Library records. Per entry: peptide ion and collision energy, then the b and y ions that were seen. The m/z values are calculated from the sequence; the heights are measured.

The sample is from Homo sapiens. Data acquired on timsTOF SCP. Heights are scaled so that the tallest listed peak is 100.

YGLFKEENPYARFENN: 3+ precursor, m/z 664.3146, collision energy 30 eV
247.1037   40% <y2>
334.1761   51% <b3>
457.2118   50% <y7 2+>
481.2445   74% <b4>
491.2375   64% <b8 2+>
505.7382   94% <y8 2+>
539.7639   100% <b9 2+>
656.8140   71% <b11 2+>
679.3158   50% <y5>
738.3821   80% <b6>
750.3529   89% <y6>
755.8497   51% <y12 2+>
829.3839   37% <y13 2+>
867.4247   50% <b7>
913.4163   26% <y7>
914.4366   63% <y15 2+>
929.9416   46% <b15 2+>
981.4677   47% <b8>
1010.4690   18% <y8>

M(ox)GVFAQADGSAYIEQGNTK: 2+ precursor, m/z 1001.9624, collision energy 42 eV
304.1326   65% <b3>
362.2034   100% <y3>
419.2249   47% <y4>
451.2010   26% <b4>
522.2381   38% <b5>
547.2834   33% <y5>
676.3260   33% <y6>
721.3338   87% <b7>
789.4101   62% <y7>
1167.5641   37% <y11>
1552.7238   26% <y15>

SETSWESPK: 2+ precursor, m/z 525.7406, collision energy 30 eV
217.0819   22% <b2>
244.1656   37% <y2>
318.1296   40% <b3>
331.1976   100% <y3>
405.1616   9% <b4>
460.2402   44% <y4>
591.2409   31% <b5>
646.3195   61% <y5>
733.3515   63% <y6>
834.3992   72% <y7>
963.4418   29% <y8>